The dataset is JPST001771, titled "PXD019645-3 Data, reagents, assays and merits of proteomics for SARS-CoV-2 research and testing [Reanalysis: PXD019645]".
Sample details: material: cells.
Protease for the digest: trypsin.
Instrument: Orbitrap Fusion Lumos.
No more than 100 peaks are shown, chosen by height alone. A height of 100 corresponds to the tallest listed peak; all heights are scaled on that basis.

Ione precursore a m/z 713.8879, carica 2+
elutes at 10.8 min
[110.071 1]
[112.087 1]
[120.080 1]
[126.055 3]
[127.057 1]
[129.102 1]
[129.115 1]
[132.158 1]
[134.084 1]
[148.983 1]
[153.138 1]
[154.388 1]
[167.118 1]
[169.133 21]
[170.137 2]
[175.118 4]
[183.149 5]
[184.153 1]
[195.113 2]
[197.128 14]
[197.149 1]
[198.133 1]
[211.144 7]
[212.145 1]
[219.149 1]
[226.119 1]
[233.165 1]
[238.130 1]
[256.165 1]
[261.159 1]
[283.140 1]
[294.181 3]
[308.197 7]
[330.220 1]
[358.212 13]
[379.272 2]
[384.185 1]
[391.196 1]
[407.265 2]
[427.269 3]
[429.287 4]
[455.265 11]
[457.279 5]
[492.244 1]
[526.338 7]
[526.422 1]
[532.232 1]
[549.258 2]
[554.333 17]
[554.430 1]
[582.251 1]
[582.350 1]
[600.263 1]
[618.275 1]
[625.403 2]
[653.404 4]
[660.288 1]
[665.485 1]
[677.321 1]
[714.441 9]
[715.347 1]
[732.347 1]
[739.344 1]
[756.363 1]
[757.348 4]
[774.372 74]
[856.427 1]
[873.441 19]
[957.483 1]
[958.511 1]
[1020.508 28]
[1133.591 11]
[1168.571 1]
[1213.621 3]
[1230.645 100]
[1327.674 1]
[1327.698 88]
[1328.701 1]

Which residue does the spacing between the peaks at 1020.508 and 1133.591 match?
The gap equals 113.083 and corresponds to leucine or isoleucine (L/I), which has a residue mass of 113.084.

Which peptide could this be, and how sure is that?
VPPLFVPQGTSER, 0.99

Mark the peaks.
y(1) = 175.12 | y(3) = 391.20 | y(4) = 492.24 | y(5) = 549.26 | y(6) = 677.32 | y(7) = 774.37 | y(8) = 873.44 | y(9) = 1020.51 | y(10) = 1133.59 | y(11) = 1230.65 | y(12) = 1327.70 | b(2) = 197.13 | b(3) = 294.18 | b(4) = 407.27 | b(5) = 554.33 | b(6) = 653.40 | y(5)-NH3 = 532.23 | y(6)-NH3 = 660.29 | y(7)-H2O = 756.36 | y(7)-NH3 = 757.35 | y(11)-NH3 = 1213.62 | a(2) = 169.13 | a(4) = 379.27 | a(5) = 526.34 | a(6) = 625.40 | int(PP-CO) = 167.12 | int(PL-CO) = 183.15 | int(PP) = 195.11 | int(PL) = 211.14 | int(PQ) = 226.12 | int(LF-CO) = 233.17 | int(LF) = 261.16 | int(PQG) = 283.14 | int(PPL) = 308.20 | int(PLF) = 358.21 | int(PQGT) = 384.19 | int(PPLF) = 455.27 | int(PLFV) = 457.28 | int(PQGTSE) = 600.26 | R-NH3 immonium = 112.09 | F immonium = 120.08 | R immonium = 129.12 | a(2) iso1 = 170.14 | int(PL-CO) iso1 = 184.15 | b(2) iso1 = 198.13 | int(PL) iso1 = 212.15 | y(12) iso1 = 1328.70

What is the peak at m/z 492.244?
It is y(4) at m/z 492.244: the last 4 residues (TSER), charge 1+.